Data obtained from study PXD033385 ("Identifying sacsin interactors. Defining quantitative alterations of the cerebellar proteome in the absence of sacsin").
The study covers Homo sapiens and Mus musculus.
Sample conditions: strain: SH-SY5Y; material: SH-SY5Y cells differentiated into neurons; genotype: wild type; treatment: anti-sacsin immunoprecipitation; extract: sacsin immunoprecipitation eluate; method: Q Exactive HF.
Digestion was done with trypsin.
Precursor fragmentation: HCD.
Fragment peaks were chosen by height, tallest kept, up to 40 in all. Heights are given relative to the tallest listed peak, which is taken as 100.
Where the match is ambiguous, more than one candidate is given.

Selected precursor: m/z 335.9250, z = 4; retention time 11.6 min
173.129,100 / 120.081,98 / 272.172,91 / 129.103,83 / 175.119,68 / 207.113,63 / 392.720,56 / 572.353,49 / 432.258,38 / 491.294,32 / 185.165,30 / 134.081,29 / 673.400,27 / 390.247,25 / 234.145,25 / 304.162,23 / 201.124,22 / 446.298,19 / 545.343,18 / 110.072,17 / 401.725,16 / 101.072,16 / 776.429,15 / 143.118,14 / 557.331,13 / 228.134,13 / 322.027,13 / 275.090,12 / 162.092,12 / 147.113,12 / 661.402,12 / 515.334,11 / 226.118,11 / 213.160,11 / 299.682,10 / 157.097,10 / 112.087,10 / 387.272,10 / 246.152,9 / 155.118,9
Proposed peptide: SFSDKN(deam)GLTSKR
Posterior probability: 75%
Annotation: immonium F at 120.081, y1 at 175.119, a2 at 207.113, y4 at 491.294, y3 at 390.247, y7 at 776.429, y6 at 661.402, immonium R-NH3 at 112.087, y4²⁺ at 246.152